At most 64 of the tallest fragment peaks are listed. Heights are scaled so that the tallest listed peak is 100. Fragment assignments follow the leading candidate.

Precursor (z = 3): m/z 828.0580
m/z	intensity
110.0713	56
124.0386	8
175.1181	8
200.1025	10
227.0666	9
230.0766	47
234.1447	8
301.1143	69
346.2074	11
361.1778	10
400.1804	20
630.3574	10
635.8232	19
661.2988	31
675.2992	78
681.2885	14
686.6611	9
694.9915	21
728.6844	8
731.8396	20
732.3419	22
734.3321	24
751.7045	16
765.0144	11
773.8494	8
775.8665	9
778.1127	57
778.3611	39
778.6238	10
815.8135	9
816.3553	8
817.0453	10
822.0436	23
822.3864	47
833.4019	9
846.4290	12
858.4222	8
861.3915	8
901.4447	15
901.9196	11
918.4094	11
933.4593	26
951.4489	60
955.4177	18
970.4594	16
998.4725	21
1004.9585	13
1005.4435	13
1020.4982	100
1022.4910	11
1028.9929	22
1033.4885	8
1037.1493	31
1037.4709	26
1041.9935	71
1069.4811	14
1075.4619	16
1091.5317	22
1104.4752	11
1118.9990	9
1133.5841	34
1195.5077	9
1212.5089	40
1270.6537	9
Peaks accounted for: 346.2074 -> y3 +AQK | 630.3574 -> y6 +GVQ | 846.4290 -> y8 +SE | 933.4593 -> y9 +S | 1020.4982 -> y10 +S | 1133.5841 -> y11 +I | 1270.6537 -> y12 +H | 635.8232 -> y12(2+) | 901.4447 -> y18(2+) | 998.4725 -> y20(2+) +GH | 1041.9935 -> y21(2+) +S | 1091.5317 -> y22(2+) +V | 751.7045 -> y23(3+) +A | 230.0766 -> b2 +ND | 301.1143 -> b3 +A | 400.1804 -> b4 +V | 681.2885 -> b7 +SGH | 1212.5089 -> b13 | 675.2992 -> b14(2+) +H | 731.8396 -> b15(2+) +I | 955.4177 -> b20(2+) | 1004.9585 -> b21(2+) +V | 1033.4885 -> y21-17(2+) | 1195.5077 -> b13-17 | 918.4094 -> b19-17(2+) | 822.0436 -> prec-18(3+) | 822.3864 -> prec-17(3+) | 200.1025 -> internal QA | 110.0713 -> immonium H | 732.3419 -> b15(2+) isotope
Peptide matches:
1. NDAVSGHSQSSAAHISSSEGVQAQK	99%
Modified residues: none; Molecular formula: C99H160N34O41; Precursor error: +1.7 ppm; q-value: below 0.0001; Source protein: Ribosomal RNA processing protein 1 homolog B (Rrp1b, Q91YK2); Organism: Mus musculus; Stretches of unproven order: N1-D2, G6-H7, S8-A13, S18-E19, A23-K25

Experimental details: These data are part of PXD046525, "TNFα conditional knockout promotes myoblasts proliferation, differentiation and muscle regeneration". Organism(s): Mus musculus. Sample conditions: material: primary myoblasts; genotype: floxed control (Tnf flox); time: 2 days differentiation; extract: nuclear protein fraction. Digested with trypsin. How were the spectra acquired? On Orbitrap Exploris 480, using HCD.